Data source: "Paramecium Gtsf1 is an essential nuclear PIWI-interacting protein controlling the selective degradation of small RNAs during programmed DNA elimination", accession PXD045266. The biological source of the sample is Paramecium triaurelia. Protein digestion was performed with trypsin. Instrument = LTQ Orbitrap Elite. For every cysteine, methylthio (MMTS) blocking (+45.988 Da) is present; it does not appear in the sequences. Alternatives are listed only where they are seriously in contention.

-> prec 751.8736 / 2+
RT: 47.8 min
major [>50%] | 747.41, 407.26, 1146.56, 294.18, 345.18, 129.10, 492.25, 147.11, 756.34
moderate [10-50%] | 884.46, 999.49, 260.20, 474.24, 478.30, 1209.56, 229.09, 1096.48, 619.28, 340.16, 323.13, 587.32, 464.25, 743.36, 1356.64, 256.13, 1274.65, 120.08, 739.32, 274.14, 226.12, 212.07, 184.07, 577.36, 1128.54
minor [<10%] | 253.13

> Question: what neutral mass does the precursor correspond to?
Subtract 1.00728 from the m/z and multiply the result by 2: 1501.733 Da.

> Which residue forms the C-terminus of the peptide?
Lysine (K).

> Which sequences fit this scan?
NNKFDHPQDIFK
Match confidence: confident
Alternatives: none in contention

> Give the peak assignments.
immonium F at 120.08 | y1-H2O at 129.10 | y1 at 147.11 | b2-NH3 at 212.07 | internal-PQ at 226.12 | b2 at 229.09 | y2 at 294.18 | b3-NH3 at 340.16 | y3 at 407.26 | b5 at 619.28 | b6-NH3 at 739.32 | parent-NH3(2+) at 743.36 | y6 at 747.41 | b6 at 756.34 | y7 at 884.46 | y8 at 999.49 | b9 at 1096.48 | y9-H2O at 1128.54 | y9 at 1146.56 | b10 at 1209.56 | y10 at 1274.65 | b11 at 1356.64

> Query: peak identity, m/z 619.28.
Identity of m/z 619.28: b5 - the first 5 residues (NNKFD), charge 1+.

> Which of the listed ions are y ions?
y1, y2, y3, y6, y7, y8, y9 and y10.